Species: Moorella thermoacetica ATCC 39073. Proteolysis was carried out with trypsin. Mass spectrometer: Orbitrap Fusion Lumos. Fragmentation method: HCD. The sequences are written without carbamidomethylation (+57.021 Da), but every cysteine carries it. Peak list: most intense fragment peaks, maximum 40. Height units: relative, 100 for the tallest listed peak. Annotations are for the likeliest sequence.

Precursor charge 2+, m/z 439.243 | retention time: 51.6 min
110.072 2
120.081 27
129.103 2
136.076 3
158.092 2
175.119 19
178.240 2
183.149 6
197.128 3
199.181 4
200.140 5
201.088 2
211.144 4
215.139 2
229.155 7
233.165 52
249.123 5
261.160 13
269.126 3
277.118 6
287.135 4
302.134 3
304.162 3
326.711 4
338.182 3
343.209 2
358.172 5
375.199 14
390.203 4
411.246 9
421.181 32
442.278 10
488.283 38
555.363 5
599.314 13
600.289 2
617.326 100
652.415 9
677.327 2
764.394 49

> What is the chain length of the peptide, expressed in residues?
A total of 7 residues.

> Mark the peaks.
136.076 Y immonium, 158.092 y1-17, 175.119 y1, 197.128 b2-18, 215.139 b2, 338.182 y2, 764.394 y6

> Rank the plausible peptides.
LTLPDYR
Estimated probability: 85%
Lower-ranked matches: n/a
Further peaks fit a co-eluting peptide: LIPLVAPR [z=2] - 343.209 y3, 442.278 y4, 555.363 y5, 652.415 y6